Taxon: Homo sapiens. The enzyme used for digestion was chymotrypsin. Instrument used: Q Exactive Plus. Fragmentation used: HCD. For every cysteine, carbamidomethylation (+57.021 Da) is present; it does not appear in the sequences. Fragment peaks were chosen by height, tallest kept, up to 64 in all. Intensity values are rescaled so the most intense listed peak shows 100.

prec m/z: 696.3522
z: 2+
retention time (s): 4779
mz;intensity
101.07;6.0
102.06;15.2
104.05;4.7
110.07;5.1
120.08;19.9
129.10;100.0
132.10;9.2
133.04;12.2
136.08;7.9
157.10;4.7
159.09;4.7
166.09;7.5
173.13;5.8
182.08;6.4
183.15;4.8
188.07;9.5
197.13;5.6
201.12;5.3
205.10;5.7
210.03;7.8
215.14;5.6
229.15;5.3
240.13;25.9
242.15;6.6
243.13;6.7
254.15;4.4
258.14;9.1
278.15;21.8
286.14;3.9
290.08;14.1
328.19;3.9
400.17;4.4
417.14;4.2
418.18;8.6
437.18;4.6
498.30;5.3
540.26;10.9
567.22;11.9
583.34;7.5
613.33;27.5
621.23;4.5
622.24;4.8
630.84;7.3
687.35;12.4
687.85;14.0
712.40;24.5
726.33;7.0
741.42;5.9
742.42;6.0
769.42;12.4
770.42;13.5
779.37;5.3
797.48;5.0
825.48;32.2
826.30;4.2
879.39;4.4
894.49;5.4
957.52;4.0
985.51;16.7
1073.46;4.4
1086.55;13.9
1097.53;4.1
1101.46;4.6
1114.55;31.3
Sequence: ERLVDVICEKM (0.98)
Elemental formula: C58H102N16O19S2
Precursor error: -3.6 ppm
Explained intensity: 37%
Observed mass: 1390.690 Da
Termini: one end was not made by the enzyme
Fragment annotation:
102.06 a1
104.05 Imm-M
133.04 Imm-C(cam)
278.15 y2
328.19 internal LVD
498.30 b4
567.22 y4
613.33 b5
687.35 precursor-H2O++
687.85 precursor-NH3++
712.40 b6
779.37 y6
825.48 b7
985.51 b8
1086.55 a9
1097.53 b9-NH3
1114.55 b9